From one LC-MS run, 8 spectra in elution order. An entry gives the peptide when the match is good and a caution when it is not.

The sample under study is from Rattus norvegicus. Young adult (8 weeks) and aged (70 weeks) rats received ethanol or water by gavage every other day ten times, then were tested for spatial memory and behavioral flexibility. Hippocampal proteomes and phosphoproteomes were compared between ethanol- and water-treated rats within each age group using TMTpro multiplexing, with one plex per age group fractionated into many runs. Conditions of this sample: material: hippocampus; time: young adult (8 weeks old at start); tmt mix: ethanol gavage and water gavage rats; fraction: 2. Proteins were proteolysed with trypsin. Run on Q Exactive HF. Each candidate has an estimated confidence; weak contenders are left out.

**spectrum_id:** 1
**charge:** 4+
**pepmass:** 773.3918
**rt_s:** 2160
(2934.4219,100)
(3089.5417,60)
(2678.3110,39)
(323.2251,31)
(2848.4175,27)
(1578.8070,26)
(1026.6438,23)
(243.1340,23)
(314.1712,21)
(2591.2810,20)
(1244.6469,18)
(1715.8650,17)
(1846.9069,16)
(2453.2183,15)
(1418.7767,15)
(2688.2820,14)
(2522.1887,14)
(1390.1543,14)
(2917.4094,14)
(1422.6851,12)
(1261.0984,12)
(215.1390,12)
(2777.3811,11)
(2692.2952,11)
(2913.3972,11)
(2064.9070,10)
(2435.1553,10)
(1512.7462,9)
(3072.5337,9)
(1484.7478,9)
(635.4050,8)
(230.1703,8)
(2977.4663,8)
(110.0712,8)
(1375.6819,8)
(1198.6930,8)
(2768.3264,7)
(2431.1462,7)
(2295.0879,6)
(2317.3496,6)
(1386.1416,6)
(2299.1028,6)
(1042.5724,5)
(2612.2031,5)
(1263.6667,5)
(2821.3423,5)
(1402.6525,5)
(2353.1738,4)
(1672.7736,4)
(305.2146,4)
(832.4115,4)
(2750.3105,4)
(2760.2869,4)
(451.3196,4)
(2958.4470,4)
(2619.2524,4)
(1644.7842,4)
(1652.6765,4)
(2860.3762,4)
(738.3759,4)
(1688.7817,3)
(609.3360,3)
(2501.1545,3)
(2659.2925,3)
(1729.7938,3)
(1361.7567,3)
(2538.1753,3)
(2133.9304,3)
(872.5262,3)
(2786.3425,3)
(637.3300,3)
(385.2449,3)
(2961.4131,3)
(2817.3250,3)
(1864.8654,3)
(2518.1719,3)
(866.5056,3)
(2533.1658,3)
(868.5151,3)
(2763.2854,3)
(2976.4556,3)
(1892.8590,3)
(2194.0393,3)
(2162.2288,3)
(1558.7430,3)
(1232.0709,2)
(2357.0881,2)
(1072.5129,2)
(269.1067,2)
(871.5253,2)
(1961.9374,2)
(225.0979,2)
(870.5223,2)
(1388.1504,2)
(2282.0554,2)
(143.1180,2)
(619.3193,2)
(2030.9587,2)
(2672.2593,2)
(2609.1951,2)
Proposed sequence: unknown
Neutral mass: 3089.538 Da

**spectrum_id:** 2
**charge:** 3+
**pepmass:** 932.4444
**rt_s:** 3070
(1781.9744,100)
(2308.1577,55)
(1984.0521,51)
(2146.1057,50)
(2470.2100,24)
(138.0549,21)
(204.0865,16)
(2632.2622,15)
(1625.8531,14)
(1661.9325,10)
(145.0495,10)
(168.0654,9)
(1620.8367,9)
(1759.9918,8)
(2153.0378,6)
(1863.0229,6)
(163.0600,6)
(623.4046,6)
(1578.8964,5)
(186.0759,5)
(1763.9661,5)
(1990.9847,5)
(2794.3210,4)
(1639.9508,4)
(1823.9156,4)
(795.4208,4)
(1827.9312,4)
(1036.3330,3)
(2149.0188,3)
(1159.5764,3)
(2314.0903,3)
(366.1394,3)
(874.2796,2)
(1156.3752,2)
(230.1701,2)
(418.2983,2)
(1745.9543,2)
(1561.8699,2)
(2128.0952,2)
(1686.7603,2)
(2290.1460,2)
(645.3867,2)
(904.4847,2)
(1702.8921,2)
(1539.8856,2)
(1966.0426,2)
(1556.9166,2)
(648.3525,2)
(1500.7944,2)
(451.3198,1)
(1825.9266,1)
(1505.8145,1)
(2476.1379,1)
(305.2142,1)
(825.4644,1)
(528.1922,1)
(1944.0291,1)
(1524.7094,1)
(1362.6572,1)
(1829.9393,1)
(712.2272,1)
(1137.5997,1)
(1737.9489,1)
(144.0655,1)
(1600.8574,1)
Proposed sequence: no reliable match
Neutral mass: 2794.311 Da

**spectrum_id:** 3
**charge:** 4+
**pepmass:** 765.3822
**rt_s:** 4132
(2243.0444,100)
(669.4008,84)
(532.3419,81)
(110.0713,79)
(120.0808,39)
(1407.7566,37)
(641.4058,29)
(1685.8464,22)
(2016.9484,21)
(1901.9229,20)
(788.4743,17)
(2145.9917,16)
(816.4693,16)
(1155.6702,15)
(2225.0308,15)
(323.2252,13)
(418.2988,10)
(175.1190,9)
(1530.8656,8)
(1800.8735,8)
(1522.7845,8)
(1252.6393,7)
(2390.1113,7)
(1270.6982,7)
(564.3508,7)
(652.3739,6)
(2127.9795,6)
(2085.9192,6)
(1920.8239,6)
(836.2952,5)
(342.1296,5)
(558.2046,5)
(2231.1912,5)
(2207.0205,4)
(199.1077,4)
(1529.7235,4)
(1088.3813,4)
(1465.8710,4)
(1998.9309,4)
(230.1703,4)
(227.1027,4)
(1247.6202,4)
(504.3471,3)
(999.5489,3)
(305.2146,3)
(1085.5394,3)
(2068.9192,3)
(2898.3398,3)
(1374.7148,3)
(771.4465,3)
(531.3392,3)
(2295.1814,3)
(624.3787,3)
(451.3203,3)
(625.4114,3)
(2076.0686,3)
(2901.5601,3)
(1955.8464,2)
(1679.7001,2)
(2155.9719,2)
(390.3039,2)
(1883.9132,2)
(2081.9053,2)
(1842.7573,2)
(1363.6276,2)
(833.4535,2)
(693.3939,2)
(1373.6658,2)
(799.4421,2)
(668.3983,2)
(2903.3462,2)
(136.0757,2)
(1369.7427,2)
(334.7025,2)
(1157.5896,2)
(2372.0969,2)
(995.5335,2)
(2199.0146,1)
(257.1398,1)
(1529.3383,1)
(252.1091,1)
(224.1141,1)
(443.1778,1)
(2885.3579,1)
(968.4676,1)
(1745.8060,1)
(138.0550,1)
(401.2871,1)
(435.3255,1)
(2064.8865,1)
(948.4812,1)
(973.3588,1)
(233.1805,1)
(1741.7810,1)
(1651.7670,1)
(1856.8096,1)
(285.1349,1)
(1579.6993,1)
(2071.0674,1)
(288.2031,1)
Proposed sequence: no confident match
Neutral mass: 3057.500 Da

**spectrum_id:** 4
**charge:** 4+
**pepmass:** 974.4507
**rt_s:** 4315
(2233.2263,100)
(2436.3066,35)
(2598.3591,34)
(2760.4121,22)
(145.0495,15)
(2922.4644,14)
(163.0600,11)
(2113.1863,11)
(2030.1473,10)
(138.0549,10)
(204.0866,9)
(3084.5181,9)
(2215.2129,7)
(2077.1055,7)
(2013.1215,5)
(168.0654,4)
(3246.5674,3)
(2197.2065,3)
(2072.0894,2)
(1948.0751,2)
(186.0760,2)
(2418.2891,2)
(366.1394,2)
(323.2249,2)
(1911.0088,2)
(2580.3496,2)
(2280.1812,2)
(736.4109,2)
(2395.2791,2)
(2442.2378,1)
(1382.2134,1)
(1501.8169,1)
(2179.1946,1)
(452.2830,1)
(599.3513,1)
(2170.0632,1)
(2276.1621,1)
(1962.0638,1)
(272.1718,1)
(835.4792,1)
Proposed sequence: unidentified
Neutral mass: 3893.774 Da

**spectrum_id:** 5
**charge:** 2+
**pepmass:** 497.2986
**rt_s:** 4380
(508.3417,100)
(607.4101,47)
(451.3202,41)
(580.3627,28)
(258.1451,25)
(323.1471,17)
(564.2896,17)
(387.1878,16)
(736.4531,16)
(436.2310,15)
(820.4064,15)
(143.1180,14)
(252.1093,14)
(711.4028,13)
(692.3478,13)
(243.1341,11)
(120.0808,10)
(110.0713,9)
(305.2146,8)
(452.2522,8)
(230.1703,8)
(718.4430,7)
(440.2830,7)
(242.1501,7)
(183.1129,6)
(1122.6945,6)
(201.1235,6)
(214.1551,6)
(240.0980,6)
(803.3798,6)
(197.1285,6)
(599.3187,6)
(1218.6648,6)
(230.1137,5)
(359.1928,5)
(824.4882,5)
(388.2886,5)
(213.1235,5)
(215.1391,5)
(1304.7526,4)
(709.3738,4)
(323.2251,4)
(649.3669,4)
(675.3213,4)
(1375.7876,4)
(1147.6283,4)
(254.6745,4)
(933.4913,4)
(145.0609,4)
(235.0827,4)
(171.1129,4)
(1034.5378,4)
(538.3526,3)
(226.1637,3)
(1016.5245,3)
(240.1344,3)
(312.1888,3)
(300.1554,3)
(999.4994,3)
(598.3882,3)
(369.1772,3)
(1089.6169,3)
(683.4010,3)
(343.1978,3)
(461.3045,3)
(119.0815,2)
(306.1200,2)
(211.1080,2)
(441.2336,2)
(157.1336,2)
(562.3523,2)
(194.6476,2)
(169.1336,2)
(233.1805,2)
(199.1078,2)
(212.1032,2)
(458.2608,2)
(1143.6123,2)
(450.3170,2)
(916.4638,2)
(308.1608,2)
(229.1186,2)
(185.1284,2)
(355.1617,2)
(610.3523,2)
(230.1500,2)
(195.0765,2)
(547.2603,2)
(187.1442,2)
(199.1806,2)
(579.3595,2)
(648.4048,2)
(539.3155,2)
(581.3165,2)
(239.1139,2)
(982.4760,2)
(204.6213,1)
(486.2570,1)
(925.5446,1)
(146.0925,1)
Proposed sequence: unassigned
Neutral mass: 992.583 Da

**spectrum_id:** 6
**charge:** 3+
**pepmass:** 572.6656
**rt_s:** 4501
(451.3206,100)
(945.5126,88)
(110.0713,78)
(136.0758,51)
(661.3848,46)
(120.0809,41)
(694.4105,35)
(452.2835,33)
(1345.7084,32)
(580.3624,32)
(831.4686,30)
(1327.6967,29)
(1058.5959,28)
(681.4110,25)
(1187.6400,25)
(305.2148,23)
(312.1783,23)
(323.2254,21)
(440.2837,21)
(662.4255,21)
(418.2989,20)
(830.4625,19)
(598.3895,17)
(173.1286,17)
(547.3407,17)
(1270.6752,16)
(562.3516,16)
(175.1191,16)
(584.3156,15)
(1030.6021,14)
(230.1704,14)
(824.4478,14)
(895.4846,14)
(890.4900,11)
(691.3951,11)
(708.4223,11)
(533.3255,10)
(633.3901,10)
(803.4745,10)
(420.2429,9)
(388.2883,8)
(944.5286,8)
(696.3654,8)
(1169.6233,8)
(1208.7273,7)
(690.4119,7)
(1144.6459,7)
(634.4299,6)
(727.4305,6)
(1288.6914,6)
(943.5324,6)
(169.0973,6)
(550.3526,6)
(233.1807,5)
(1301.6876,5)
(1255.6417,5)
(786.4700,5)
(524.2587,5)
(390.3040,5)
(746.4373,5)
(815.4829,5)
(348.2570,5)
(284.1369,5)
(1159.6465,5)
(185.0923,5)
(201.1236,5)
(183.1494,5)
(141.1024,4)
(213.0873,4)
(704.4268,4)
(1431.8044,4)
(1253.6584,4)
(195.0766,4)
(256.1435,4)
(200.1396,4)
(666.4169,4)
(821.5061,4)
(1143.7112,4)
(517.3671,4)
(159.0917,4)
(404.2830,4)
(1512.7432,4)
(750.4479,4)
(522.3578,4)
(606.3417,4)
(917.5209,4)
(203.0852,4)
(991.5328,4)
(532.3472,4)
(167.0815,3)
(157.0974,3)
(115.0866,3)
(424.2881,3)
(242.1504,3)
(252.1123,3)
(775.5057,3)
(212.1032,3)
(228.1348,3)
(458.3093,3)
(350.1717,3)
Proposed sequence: (tmtpro)-DLQYALQEK(tmtpro)
How sure: near certain, 99%
Bond coverage: 8 of 8; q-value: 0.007; Neutral mass: 1714.975 Da
Peak identities:
y1: 451.3206
y2: 580.3624
y3: 708.4223
y4: 821.5061
b1: 420.2429
b2: 533.3255
b3: 661.3848
b4: 824.4478
b5: 895.4846
y2-18: 562.3516
y3-18: 690.4119
y3-17: 691.3951
a3: 633.3901
imm(Y): 136.0758
cleaved tag: 305.2148

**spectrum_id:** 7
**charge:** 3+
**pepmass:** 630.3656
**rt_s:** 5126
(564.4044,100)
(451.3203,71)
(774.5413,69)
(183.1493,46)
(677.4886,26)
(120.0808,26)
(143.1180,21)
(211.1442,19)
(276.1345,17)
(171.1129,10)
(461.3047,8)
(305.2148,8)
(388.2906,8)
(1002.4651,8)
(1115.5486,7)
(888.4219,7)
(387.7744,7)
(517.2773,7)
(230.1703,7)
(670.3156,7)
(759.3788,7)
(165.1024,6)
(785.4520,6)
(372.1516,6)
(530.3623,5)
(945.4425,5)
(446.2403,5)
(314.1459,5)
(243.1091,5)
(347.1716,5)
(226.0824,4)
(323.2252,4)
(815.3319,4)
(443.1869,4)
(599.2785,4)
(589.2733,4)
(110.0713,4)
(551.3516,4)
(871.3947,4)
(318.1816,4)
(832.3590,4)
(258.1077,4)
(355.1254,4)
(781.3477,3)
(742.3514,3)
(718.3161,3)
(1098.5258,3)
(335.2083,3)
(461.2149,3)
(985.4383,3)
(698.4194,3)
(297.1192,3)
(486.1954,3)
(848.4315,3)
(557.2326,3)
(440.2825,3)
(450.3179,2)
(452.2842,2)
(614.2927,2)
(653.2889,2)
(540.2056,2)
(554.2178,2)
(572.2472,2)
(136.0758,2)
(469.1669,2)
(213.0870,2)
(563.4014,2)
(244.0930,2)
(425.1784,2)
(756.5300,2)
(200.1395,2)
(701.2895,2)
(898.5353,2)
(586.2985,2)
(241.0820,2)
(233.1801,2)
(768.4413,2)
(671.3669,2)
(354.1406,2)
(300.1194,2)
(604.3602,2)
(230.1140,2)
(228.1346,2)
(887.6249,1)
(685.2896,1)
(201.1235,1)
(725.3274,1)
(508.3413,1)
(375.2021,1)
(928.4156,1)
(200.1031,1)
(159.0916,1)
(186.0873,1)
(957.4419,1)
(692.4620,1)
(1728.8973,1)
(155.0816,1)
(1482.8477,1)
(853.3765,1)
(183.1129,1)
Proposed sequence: unassigned
Neutral mass: 1888.075 Da

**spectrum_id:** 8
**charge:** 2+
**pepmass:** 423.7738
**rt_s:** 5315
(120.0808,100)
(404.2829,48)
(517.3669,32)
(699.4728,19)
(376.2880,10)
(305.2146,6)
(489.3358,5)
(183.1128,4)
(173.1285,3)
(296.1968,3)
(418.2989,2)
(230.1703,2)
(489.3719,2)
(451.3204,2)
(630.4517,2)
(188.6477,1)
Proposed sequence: no peptide assigned
Neutral mass: 845.533 Da